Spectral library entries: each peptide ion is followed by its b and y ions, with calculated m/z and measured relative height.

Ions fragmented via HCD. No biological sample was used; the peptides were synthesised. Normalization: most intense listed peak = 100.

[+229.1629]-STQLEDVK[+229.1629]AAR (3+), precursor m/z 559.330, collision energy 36
pk 175.119 31 [y1]
pk 246.156 3 [y2]
pk 317.202 7 [b1]
pk 337.729 4 [y4++]
pk 387.263 100 [y5++]
pk 418.250 5 [b2]
pk 444.777 20 [y6++]
pk 509.298 2 [y7++]
pk 546.308 22 [b3]
pk 565.840 4 [y8++]
pk 629.869 3 [y9++]
pk 659.393 10 [b4]
pk 680.398 29 [b8++]
pk 715.916 20 [b9++]
pk 751.435 30 [b10++]
pk 788.435 9 [b5]
pk 888.546 2 [y6]
pk 903.462 29 [b6]
pk 1017.589 1 [y7]
pk 1130.673 1 [y8]

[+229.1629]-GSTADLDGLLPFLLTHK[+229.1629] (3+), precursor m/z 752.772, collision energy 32
pk 257.171 13 [y2++]
pk 307.695 13 [y3++]
pk 364.237 9 [y4++]
pk 374.224 2 [b2]
pk 376.276 33 [y1]
pk 420.779 13 [y5++]
pk 475.271 3 [b3]
pk 494.313 4 [y6++]
pk 513.335 52 [y2]
pk 542.839 100 [y7++]
pk 546.308 7 [b4]
pk 599.381 16 [y8++]
pk 614.382 58 [y3]
pk 661.335 30 [b5]
pk 684.434 5 [y10++]
pk 727.466 41 [y4]
pk 774.419 7 [b6]
pk 798.490 2 [y12++]
pk 840.550 14 [y5]
pk 889.446 18 [b7]
pk 946.468 71 [b8]
pk 987.619 9 [y6]
pk 1059.552 61 [b9]
pk 1084.672 74 [y7]
pk 1172.636 58 [b10]
pk 1197.756 4 [y8]
pk 1416.757 3 [b12]
pk 1529.841 1 [b13]

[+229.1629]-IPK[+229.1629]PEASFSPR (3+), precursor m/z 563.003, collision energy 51
pk 175.119 73 [y1]
pk 272.172 60 [y2]
pk 343.254 100 [b1]
pk 359.204 18 [y3]
pk 399.286 38 [b3++]
pk 440.307 5 [b2]
pk 506.272 15 [y4]
pk 512.334 44 [b5++]
pk 547.852 9 [b6++]
pk 591.368 9 [b7++]
pk 593.304 15 [y5]
pk 624.351 5 [y9++]
pk 664.341 56 [y6]
pk 672.877 9 [y10++]
pk 793.384 14 [y7]
pk 890.437 72 [y8]

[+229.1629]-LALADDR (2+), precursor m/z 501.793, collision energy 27
pk 175.119 26 [y1]
pk 290.146 100 [y2]
pk 343.254 5 [b1]
pk 414.291 3 [b2]
pk 527.375 4 [b3]
pk 598.413 2 [b4]
pk 660.331 2 [y6]
pk 713.440 33 [b5]
pk 828.466 7 [b6]

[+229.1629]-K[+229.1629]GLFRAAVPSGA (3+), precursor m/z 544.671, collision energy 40
pk 147.076 38 [y2]
pk 234.108 20 [y3]
pk 294.218 5 [b1++]
pk 322.728 6 [b2++]
pk 331.161 62 [y4]
pk 379.270 15 [b3++]
pk 452.805 11 [b4++]
pk 530.855 17 [b5++]
pk 566.374 21 [b6++]
pk 601.892 100 [b7++]
pk 651.427 64 [b8++]
pk 699.953 6 [b9++]
pk 743.469 13 [b10++]
pk 771.980 7 [b11++]
pk 875.473 5 [y9]
pk 1045.579 10 [y11]

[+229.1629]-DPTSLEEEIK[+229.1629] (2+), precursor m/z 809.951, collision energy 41
pk 345.197 100 [b1]
pk 376.276 39 [y1]
pk 442.250 5 [b2]
pk 489.360 22 [y2]
pk 543.298 8 [b3]
pk 618.402 14 [y3]
pk 630.330 16 [b4]
pk 743.414 9 [b5]
pk 747.445 12 [y4]
pk 872.456 13 [b6]
pk 876.488 8 [y5]
pk 989.572 5 [y6]
pk 1001.499 12 [b7]
pk 1076.604 5 [y7]
pk 1130.542 11 [b8]
pk 1177.651 3 [y8]
pk 1243.625 2 [b9]
pk 1274.704 11 [y9]

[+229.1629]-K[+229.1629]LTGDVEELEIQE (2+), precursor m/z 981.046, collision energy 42
pk 148.060 7 [y1]
pk 276.119 7 [y2]
pk 536.842 35 [b6++]
pk 587.428 26 [b1]
pk 601.363 100 [b7++]
pk 665.885 77 [b8++]
pk 700.512 9 [b2]
pk 722.427 7 [b9++]
pk 801.560 5 [b3]
pk 858.581 2 [b4]
pk 973.608 35 [b5]
pk 1072.677 5 [b6]
pk 1201.719 9 [b7]
pk 1330.762 9 [b8]

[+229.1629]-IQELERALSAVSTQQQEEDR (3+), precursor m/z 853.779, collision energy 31
pk 175.119 82 [y1]
pk 290.146 32 [y2]
pk 343.254 27 [b1]
pk 419.188 14 [y3]
pk 471.313 5 [b2]
pk 499.795 23 [b6++]
pk 535.314 9 [b7++]
pk 548.231 5 [y4]
pk 591.856 14 [b8++]
pk 600.355 18 [b3]
pk 635.372 14 [b9++]
pk 670.890 23 [b10++]
pk 676.290 9 [y5]
pk 713.440 9 [b4]
pk 720.425 45 [b11++]
pk 763.941 18 [b12++]
pk 804.348 14 [y6]
pk 814.464 14 [b13++]
pk 842.482 23 [b5]
pk 859.427 27 [y15++]
pk 878.494 27 [b14++]
pk 942.523 18 [b15++]
pk 980.490 32 [y17++]
pk 1006.552 14 [b16++]
pk 1033.454 9 [y8]
pk 1071.074 27 [b17++]
pk 1109.041 36 [y19++]
pk 1120.487 41 [y9]
pk 1135.595 36 [b18++]
pk 1193.108 100 [b19++]
pk 1219.555 14 [y10]
pk 1377.624 14 [y12]
pk 1439.842 5 [b11]
pk 1490.708 5 [y13]
pk 1561.745 9 [y14]